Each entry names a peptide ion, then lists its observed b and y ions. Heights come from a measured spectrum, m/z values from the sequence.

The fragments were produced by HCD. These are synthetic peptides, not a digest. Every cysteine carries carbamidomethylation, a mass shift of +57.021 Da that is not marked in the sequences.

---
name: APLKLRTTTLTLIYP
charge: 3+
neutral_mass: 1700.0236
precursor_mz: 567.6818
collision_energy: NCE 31
mz: [116.071, 169.097, 279.134, 282.181, 548.348, 598.872, 655.414, 711.956, 793.487, 1196.736, 1309.820]
intensity: [100, 8, 33, 6, 6, 56, 75, 20, 4, 8, 15]
label: ["y_1", "b_2", "y_2", "b_3", "b_10++", "b_11++", "b_12++", "b_13++", "b_14++", "b_11", "b_12"]

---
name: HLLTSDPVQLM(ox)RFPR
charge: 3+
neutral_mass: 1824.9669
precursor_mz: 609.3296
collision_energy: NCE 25
mz: [251.150, 272.172, 364.234, 419.240, 465.282, 580.324, 637.837, 667.341, 681.353, 731.877, 788.419, 844.961]
intensity: [42, 1, 5, 1, 2, 72, 1, 24, 5, 21, 100, 30]
label: ["b_2", "y_2", "b_3", "y_3", "b_4", "y_9++", "y_10++", "b_6", "y_11++", "y_12++", "y_13++", "y_14++"]

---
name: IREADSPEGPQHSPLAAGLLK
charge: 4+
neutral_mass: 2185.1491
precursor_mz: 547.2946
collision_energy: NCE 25
mz: [147.113, 251.173, 260.197, 270.192, 286.692, 293.153, 336.669, 373.281, 385.196, 391.760, 399.235, 411.243, 430.251, 430.302, 435.276, 449.717, 468.888, 470.272, 478.228, 501.239, 501.340, 503.806, 505.616, 534.626, 567.835, 572.377, 585.299, 586.292, 616.362, 639.662, 644.872, 659.313, 672.331, 685.461, 691.696, 702.829, 709.394, 757.920, 782.513, 801.436, 807.897, 843.416, 869.545, 898.427, 955.448, 1006.604]
intensity: [4, 2, 4, 3, 3, 6, 22, 1, 15, 9, 1, 7, 10, 9, 3, 13, 2, 5, 9, 2, 11, 5, 92, 9, 2, 23, 35, 10, 39, 2, 95, 2, 100, 3, 1, 7, 34, 38, 14, 3, 8, 3, 5, 6, 2, 3]
label: ["y_1", "y_5++", "y_2", "b_2", "y_6++", "b_5++", "b_6++", "y_3", "b_7++", "y_8++", "b_3", "y_12+++", "y_13+++", "y_4", "y_9++", "b_8++", "b_13+++", "b_4", "b_9++", "b_14+++", "y_5", "y_10++", "y_15+++", "y_16+++", "y_11++", "y_6", "b_5", "b_17+++", "y_12++", "y_19+++", "y_13++", "b_12++", "b_6", "y_7", "y_20+++", "b_13++", "y_14++", "y_15++", "y_8", "y_16++", "b_15++", "b_16++", "y_9", "b_8", "b_9", "y_10"]

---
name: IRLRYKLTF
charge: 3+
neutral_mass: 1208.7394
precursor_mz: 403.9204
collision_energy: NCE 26
mz: [166.086, 267.134, 270.192, 415.772, 472.314, 522.837]
intensity: [99, 21, 5, 20, 52, 100]
label: ["y_1", "y_2", "b_2", "b_6++", "b_7++", "b_8++"]

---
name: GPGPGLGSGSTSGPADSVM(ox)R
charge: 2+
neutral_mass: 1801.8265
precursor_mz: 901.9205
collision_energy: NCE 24
mz: [155.081, 175.119, 309.156, 322.154, 366.177, 421.223, 479.261, 508.255, 536.283, 623.315, 791.372, 796.373, 824.883, 848.393, 873.410, 935.425, 955.448, 1036.473, 1180.526, 1267.558, 1295.586, 1324.580, 1382.618, 1648.760]
intensity: [11, 29, 8, 17, 18, 38, 53, 46, 17, 25, 12, 100, 82, 74, 18, 20, 24, 31, 67, 25, 23, 72, 16, 10]
label: ["b_2", "y_1", "b_4", "y_2", "b_5", "y_3", "b_6", "y_4", "b_7", "b_8", "y_7", "y_17++", "y_18++", "y_8", "y_19++", "y_9", "b_12", "y_10", "y_12", "y_13", "b_16", "y_14", "b_17", "y_18"]